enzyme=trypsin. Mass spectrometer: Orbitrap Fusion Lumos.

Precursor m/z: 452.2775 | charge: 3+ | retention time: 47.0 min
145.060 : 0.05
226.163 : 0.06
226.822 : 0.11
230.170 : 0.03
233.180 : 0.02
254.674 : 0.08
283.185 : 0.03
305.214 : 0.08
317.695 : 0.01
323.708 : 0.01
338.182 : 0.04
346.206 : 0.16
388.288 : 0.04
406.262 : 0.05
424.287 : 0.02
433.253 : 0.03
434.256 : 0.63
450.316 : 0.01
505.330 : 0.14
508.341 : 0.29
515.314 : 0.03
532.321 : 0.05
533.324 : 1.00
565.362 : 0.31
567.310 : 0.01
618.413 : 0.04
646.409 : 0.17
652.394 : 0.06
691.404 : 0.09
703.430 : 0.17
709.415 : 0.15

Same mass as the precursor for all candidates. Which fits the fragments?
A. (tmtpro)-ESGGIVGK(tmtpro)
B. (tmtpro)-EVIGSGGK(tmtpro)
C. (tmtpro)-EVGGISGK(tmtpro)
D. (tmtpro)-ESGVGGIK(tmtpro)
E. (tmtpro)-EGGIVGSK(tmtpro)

B, (tmtpro)-EVIGSGGK(tmtpro). Matches among the b and y ions: 4 for A, 11 for B, 5 for C, 2 for D and 2 for E.

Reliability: 99%
Peak assignments: y1 2+ (226.16) | y2 (508.34) | y2 2+ (254.67) | y3 (565.36) | y3 2+ (283.19) | y4 (652.39) | y5 (709.42) | b1 (434.26) | b2 (533.32) | b3 (646.41) | b4 (703.43) | y4-H2O 2+ (317.70) | y5-H2O (691.40) | y5-H2O 2+ (346.21) | b2-H2O (515.31) | a1 (406.26) | a2 (505.33) | a3 (618.41) | internal GS (145.06) | cleaved tag (305.21)